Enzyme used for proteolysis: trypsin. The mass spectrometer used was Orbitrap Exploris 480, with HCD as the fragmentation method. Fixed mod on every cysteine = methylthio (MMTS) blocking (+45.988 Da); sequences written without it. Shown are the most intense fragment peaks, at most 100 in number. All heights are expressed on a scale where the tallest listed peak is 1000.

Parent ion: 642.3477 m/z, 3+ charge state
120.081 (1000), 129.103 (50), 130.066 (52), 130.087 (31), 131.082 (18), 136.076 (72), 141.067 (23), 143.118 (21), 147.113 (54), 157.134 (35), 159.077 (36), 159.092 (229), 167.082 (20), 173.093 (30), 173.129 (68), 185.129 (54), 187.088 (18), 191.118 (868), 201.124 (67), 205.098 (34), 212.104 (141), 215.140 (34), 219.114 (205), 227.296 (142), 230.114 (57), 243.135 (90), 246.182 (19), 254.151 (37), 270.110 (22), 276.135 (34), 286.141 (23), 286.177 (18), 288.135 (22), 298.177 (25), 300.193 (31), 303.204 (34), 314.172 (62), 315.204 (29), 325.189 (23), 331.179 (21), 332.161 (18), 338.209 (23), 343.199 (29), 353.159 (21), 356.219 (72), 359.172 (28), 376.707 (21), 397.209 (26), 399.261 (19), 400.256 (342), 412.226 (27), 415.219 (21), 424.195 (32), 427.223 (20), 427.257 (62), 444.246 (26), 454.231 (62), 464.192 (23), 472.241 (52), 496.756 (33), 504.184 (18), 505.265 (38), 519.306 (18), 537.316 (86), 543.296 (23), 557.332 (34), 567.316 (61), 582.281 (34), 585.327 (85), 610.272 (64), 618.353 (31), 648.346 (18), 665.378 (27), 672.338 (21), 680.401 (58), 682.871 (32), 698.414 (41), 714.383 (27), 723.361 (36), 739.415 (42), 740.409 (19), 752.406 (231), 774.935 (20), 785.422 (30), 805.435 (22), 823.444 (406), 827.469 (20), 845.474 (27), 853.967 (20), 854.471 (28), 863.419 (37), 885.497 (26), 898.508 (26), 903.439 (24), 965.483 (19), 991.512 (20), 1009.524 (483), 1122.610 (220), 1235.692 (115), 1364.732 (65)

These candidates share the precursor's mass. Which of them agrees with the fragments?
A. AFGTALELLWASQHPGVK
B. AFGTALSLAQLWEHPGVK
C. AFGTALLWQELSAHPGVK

A
Ion types: b and y; matched: 22 for A, 13 for B and 12 for C.

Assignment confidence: 99%
Matched peaks: y(1) 147.113 | y(2) 246.182 | y(3) 303.204 | y(4) 400.256 | y(5) 537.316 | y(6) 665.378 | y(7) 752.406 | y(7)++ 376.707 | y(8) 823.444 | y(8)++ 412.226 | y(9) 1009.524 | y(9)++ 505.265 | y(10) 1122.610 | y(11) 1235.692 | y(11)++ 618.353 | y(12) 1364.732 | y(12)++ 682.871 | y(13)++ 739.415 | y(14)++ 774.935 | y(16)++ 853.967 | b(2) 219.114 | b(3) 276.135 | y(1)-H2O 129.103 | y(1)-NH3 130.087 | y(3)-NH3 286.177 | y(6)-NH3 648.346 | y(8)-H2O 805.435 | y(9)-H2O 991.512 | y(9)-NH3++ 496.756 | b(4)-H2O 359.172 | b(6)-H2O 543.296 | b(7)-H2O 672.338 | b(8)-H2O 785.422 | b(9)-H2O 898.508 | a(2) 191.118 | int(GT-CO) 131.082 | int(GT-H2O) 141.067 | int(AL-CO) 157.134 | int(GT) 159.077 | int(TA) 173.093 | int(AL) 185.129 | int(FG) 205.098 | int(GTA-H2O) 212.104 | int(LE-CO) 215.140 | int(GTA) 230.114 | int(LE) 243.135 | int(PGV) 254.151 | int(ALE) 314.172 | int(LEL-H2O) 338.209 | int(GTAL) 343.199 | int(SQH) 353.159 | int(LEL) 356.219 | int(TALE) 415.219 | int(ASQH) 424.195 | int(ALEL) 427.257 | imm F 120.081 | imm W 159.092 | y(16)++ M+1 854.471